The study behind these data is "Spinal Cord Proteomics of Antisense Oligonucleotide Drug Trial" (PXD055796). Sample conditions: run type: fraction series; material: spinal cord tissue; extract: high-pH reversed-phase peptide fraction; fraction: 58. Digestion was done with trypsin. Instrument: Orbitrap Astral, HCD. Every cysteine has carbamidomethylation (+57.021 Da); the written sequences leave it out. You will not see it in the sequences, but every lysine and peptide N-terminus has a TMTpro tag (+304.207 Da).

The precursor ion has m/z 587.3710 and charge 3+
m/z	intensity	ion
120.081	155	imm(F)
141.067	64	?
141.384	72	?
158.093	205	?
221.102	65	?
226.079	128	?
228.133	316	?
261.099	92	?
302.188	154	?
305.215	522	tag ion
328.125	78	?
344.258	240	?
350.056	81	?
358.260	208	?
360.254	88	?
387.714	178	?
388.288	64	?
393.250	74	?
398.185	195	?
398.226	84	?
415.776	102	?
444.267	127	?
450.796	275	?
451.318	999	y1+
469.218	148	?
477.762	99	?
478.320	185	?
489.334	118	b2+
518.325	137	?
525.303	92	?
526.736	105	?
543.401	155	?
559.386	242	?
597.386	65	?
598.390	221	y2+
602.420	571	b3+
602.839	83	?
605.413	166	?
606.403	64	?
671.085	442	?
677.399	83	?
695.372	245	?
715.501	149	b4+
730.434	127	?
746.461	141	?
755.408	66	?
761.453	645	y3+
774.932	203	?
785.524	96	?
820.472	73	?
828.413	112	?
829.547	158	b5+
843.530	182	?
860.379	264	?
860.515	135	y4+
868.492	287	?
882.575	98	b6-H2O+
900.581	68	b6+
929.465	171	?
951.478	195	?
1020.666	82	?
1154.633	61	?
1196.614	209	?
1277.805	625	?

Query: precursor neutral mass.
The m/z less the proton mass (1.00728), all multiplied by 3, is 1759.091 Da.

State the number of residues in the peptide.
It contains 10 residues.

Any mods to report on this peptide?
None to report.

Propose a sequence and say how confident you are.
LALINAVYFK
Certainty: 99%
Also possible: none in contention